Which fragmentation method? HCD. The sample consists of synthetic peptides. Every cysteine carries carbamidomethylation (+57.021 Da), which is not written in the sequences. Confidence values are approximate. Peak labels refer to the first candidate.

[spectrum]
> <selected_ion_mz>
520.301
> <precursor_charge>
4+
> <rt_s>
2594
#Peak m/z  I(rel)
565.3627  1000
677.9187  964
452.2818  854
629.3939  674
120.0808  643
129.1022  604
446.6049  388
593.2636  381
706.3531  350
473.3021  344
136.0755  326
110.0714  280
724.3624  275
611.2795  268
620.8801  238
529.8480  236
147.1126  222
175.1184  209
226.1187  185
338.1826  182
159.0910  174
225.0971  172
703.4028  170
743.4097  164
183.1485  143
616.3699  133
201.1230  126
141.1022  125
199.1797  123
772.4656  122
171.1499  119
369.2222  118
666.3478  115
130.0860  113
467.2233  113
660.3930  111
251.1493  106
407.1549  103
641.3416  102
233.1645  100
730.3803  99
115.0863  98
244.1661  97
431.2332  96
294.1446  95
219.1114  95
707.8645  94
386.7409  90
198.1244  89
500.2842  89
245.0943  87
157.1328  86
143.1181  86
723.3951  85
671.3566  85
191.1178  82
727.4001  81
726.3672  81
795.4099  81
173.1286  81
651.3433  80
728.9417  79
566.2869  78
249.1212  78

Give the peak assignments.
110.0714 immonium H
173.1286 int SL-CO
175.1184 y_1
198.1244 int PQ-CO
201.1230 int SL
225.0971 b_2
226.1187 int PQ
251.1493 int HL
338.1826 b_3
369.2222 y_3
452.2818 y_12+++
467.2233 b_4
473.3021 y_8++
529.8480 y_9++
565.3627 y_10++
593.2636 b_6-H2O
611.2795 b_6
620.8801 y_11-NH3++
629.3939 y_11++
677.9187 y_12++
706.3531 b_7-H2O
724.3624 b_7

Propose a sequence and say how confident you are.
SHLEGSLPQALPRLPLPPR
Estimated confidence: 0.99

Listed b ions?
b2, b3, b4, b6 and b7.

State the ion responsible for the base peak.
At m/z 565.3627 the ion is y_10++, which denotes the last 10 residues (ALPRLPLPPR), charge 2+.

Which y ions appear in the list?
y1, y3, y8, y9, y10, y11 and y12.